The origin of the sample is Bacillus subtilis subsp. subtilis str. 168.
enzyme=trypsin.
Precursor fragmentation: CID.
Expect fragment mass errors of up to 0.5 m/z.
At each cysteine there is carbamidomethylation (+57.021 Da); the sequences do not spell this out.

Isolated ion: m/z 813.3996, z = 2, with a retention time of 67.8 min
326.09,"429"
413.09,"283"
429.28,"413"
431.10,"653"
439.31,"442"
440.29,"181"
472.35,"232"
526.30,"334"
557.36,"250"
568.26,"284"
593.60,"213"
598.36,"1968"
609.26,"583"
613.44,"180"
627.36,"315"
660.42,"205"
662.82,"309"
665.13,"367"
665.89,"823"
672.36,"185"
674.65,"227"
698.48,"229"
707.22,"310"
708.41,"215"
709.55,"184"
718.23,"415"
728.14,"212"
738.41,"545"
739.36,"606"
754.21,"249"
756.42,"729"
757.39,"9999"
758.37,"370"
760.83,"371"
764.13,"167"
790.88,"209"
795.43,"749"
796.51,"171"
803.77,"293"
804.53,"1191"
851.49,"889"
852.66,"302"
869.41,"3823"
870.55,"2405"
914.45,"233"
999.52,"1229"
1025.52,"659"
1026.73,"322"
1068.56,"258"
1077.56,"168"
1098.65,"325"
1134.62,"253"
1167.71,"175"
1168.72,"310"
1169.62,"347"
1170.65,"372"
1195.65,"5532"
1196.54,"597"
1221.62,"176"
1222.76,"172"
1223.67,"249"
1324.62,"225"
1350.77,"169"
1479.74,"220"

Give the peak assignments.
  660.42 y6
  757.39 y7 +P
  999.52 y9 +EL
  1098.65 y10 +V
  1195.65 y11 +P
  598.36 y11^2+
  1324.62 y12 +E
  662.82 y12^2+
  698.48 y13^2+ +A
  431.10 b4
  627.36 b6 +PV
  756.42 b7 +E
  869.41 b8 +L
  413.09 b4-H2O
  609.26 b6-H2O
  738.41 b7-H2O
  851.49 b8-H2O
  804.53 precursor-H2O^2+
  758.37 y7 M+1
  852.66 b8-H2O M+1
  1196.54 y11 M+1

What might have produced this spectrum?
ETAEPVELPPTDAEK
Certainty: 0.99